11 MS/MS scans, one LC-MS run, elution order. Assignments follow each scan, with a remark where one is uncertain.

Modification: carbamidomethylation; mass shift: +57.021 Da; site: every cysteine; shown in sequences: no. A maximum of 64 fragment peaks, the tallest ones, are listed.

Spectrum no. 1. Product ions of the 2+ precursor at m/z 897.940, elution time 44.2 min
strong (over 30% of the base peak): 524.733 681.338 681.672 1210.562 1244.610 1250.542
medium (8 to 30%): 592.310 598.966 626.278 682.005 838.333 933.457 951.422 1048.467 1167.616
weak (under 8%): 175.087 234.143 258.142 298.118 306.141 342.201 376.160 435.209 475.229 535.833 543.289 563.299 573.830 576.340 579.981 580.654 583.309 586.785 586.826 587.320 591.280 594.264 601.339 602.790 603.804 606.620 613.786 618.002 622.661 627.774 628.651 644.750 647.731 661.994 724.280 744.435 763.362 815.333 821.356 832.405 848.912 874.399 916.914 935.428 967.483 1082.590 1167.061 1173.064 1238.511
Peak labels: b2 (258.142), b7 (763.362), y7 (832.405), y8 (933.457), b12-H2O (1244.610)
ID: EKGEVYGVTLEGQEEK
Match probability: 0.85
Residues the ladder does not order: E1-K2, G3-G7, L10-K16

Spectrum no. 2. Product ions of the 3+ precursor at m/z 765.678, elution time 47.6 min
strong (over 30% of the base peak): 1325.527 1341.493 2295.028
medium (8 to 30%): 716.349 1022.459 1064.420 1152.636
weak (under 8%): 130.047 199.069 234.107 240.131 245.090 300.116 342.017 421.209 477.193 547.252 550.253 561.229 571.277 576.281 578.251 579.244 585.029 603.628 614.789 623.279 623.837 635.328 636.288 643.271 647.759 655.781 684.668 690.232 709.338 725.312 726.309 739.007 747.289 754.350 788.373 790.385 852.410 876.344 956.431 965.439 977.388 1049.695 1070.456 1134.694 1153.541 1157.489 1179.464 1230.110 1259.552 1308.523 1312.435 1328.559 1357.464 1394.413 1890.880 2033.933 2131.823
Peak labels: y13(2+) (709.338), y8 (790.385), y16(2+) (852.410), b19-H2O(2+) (1022.459), b12-CH4SO (1328.559), y19 (2033.933), p (2295.028)
ID: M[Oxidation]NNESTGQFEHTIVVGDEGSK
Match probability: 0.60

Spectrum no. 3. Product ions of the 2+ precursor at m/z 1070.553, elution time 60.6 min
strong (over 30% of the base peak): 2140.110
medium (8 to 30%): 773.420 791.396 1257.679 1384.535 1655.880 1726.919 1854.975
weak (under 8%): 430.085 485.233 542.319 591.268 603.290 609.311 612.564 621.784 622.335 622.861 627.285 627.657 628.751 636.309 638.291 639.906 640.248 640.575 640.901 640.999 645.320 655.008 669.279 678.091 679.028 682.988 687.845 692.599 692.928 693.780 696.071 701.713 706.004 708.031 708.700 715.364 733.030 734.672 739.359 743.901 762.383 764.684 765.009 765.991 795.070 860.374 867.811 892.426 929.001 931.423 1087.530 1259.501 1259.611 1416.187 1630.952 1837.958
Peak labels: b5 (485.233), y10 (1259.611), y14 (1655.880), y15 (1726.919), y16-NH3 (1837.958), y16 (1854.975), p (2140.110)
ID: GDIQAGIIIHDEQLTFQNK
Match probability: 0.60

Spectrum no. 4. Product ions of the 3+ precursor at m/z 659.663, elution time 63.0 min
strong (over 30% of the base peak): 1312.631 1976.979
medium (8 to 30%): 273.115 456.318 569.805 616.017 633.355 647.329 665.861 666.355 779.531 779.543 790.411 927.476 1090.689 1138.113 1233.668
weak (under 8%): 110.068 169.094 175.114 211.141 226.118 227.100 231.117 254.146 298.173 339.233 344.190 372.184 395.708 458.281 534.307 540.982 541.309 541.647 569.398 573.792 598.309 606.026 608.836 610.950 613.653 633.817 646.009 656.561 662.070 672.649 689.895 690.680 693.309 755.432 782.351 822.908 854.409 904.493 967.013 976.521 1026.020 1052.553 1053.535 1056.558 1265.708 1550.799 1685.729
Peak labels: y4 (534.307), y12(2+) (665.861), y8 (904.493), y11 (1233.668), p (1976.979)
ID: EGIESMPESLGEAIHHLK
Match probability: 0.60

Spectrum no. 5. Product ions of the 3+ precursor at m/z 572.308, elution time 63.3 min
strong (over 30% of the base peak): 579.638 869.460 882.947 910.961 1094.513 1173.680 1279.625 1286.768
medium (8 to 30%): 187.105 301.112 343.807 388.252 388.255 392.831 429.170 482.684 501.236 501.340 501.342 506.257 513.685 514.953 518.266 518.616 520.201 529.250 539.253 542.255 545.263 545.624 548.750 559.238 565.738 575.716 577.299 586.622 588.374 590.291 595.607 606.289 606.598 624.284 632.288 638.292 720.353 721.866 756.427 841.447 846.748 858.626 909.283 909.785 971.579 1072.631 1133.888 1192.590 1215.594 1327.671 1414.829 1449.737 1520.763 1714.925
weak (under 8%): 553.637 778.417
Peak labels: b3 (301.112), y3 (388.255), b4 (429.170), y4 (501.340), b5 (542.255), y8 (971.579), y9 (1072.631), y10 (1173.680), y11 (1286.768), b12 (1327.671), y12 (1414.829), p (1714.925)
ID: NGEQLTTEDLLILQK
Match probability: 0.90
Residues the ladder does not order: N1-E3, E8-L11, L13-K15

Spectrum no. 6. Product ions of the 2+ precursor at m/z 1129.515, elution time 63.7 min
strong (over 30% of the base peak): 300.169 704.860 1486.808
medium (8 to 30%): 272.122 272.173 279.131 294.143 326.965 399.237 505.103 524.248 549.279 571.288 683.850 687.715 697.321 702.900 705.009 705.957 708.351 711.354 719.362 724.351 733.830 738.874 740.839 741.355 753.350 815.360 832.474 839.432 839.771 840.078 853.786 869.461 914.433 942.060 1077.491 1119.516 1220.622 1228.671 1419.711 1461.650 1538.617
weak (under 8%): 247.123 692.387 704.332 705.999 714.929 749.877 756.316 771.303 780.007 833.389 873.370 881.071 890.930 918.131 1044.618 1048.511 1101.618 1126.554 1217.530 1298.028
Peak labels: b6 (704.332), y7 (815.360), y8 (914.433), y9 (1077.491)
ID: YPNTEVLNSYYVGEDGFYK
Match probability: 0.60

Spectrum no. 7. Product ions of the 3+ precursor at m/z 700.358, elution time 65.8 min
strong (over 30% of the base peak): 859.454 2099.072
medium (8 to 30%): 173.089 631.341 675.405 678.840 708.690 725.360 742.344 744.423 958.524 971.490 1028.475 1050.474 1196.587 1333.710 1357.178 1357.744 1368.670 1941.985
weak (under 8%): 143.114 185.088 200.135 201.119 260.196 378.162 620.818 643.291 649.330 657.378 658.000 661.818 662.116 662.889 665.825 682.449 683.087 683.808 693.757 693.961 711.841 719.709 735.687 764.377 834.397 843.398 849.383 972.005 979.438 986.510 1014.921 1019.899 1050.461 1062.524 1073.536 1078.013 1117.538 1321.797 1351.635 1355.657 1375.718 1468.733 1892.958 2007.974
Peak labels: y2 (260.196), y6 (631.341), b7 (742.344), y7 (744.423), b8 (843.398), y8 (859.454), y9 (958.524), b10 (1028.475), b13 (1355.657), y13 (1357.744), b14 (1468.733), p (2099.072)
ID: LDEGPMVTGQLVDLGNAEIK
Match probability: 0.90
Residues the ladder does not order: L1-V7, G9-Q10, G15-E18, I19-K20

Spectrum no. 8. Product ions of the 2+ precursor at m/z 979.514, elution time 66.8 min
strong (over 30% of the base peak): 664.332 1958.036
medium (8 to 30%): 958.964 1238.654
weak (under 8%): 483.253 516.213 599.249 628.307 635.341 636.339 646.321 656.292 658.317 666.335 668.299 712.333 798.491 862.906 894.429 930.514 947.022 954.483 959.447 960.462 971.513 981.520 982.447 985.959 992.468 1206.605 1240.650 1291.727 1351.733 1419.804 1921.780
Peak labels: p (1958.036)
ID: TLAENAGM[Oxidation]DPINTLIQLK
Match probability: 0.60

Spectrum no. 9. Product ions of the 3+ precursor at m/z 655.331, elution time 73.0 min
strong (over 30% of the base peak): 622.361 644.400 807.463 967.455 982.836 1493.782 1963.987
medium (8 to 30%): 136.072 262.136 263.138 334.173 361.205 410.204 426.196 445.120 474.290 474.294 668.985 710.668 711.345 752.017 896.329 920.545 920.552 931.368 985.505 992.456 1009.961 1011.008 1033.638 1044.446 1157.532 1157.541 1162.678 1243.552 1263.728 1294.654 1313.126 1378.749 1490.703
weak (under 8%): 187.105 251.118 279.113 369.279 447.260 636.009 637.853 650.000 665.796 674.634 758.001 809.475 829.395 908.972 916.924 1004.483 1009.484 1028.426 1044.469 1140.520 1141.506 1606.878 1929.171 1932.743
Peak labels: y2 (262.136), y3 (361.205), int. LIYG (447.260), y4 (474.294), y6 (644.400), y7 (807.463), y8 (920.545), b9 (931.368), y9 (1033.638), b10 (1044.446), b11-NH3 (1140.520), b11 (1157.532), y10 (1162.678), y11 (1263.728), y12 (1378.749), b14 (1490.703), y13 (1493.782), y14 (1606.878), p (1963.987)
ID: QGGDIDDTELIYGIIVDK
Match probability: 0.99
Residues the ladder does not order: Q1-D4, G13-I14, D17-K18

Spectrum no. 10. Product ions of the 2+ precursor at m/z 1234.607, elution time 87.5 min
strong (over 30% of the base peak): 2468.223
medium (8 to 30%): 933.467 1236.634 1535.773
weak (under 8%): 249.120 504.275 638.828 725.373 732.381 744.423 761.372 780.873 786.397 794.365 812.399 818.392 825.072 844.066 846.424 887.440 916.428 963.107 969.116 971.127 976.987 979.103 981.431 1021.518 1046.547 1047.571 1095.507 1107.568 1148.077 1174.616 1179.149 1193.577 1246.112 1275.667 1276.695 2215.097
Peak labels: a2 (249.120), y4 (504.275), y6 (732.381), y13(2+) (744.423), y7 (846.424), y8-NH3 (916.428), y8 (933.467), b9 (981.431), y9 (1046.547), y10 (1174.616), b11 (1193.577), y11 (1275.667), b14 (1535.773), p (2468.223)
ID: EFSSSSELNIVTQISNDLSELR
Match probability: 0.90
Residues the ladder does not order: E1-N9, I10-V11, D17-L18, S19-R22

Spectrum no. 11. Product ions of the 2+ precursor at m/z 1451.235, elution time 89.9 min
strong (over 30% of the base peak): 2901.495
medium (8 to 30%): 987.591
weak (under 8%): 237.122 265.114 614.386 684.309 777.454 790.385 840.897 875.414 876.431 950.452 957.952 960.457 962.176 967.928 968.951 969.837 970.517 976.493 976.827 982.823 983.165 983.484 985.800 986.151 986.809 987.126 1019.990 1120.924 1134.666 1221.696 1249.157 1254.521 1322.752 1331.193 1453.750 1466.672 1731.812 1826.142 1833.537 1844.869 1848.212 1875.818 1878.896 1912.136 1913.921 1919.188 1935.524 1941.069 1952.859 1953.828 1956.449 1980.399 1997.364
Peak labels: a2 (237.122), y6 (614.386), y7 (777.454), y9 (987.591), y10 (1134.666), y11 (1221.696), b11 (1254.521), y12 (1322.752), b13 (1466.672), p (2901.495)
ID: TYYDDGDPIDVIVLTSFPLYPGTIVK
Match probability: 0.90
Residues the ladder does not order: T1-V11, I12-V13, P18-L19, P21-K26

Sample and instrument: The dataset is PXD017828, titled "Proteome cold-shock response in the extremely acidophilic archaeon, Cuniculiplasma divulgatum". Species sampled: Cuniculiplasma divulgatum. The study asks how the acidophilic archaeon Cuniculiplasma divulgatum responds to a short cold shock. Triplicate exponential cultures grown at 37 °C were split; one half was placed at 0 °C for 3 h while the other half stayed at 37 °C, and intracellular proteomes were compared by label-free quantification. Cells bead-beaten in ammonium bicarbonate with protease inhibitors; RapiGest denaturation, DTT/iodoacetamide, overnight trypsin digestion; glycophosphorylase B standard spiked; nanoACQUITY UPLC with SYNAPT G2-Si label-free quantification. Proteins were cut into peptides with trypsin.